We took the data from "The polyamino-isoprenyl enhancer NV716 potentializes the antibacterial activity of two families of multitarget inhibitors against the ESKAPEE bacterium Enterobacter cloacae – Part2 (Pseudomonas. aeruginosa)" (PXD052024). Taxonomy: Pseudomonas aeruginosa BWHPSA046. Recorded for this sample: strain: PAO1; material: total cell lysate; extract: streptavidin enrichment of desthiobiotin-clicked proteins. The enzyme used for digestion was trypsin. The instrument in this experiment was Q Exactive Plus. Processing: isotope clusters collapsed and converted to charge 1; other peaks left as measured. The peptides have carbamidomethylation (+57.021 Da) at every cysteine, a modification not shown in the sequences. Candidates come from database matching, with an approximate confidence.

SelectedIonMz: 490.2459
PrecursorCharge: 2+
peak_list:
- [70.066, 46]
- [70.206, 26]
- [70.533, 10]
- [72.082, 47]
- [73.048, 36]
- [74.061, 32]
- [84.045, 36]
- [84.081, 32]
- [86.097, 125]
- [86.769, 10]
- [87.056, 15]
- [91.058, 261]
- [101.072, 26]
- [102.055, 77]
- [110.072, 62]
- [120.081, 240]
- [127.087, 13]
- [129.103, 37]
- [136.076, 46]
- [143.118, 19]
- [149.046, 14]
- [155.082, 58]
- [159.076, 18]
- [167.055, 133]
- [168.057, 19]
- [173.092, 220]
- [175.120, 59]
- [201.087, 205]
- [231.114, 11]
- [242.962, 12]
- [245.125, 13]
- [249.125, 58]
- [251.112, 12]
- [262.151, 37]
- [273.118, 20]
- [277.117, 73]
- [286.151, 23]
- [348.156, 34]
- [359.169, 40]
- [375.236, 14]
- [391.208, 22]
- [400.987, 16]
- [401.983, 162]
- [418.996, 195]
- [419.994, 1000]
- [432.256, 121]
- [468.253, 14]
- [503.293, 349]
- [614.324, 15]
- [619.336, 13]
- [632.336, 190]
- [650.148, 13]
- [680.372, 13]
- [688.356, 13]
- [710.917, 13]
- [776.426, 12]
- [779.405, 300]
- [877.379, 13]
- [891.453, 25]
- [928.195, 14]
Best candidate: AEFEAGISR
Confidence in the match: 0.99
Lower-ranked matches: n/a
PTMs: none | Precursor error: +0.2 ppm | Matched intensity: 45% | Bond coverage: 7 of 8 | Protein match: NADH-quinone oxidoreductase subunit F (nuoF, Q9I0J7) | Location: 427-435 | Organism: Pseudomonas aeruginosa | Residues the ladder does not order: A1-E2
Fragment matches:
- Imm-E-H2O, 84.045
- Imm-L/I, 86.097
- Imm-E, 102.055
- Imm-F, 120.081
- a2, 173.092
- y1, 175.120
- b2, 201.087
- y2-NH3, 245.125
- int EF-CO, 249.125
- y2, 262.151
- int EF, 277.117
- b3, 348.156
- y3, 375.236
- y4, 432.256
- y5, 503.293
- y6-H2O, 614.324
- y6, 632.336
- y7, 779.405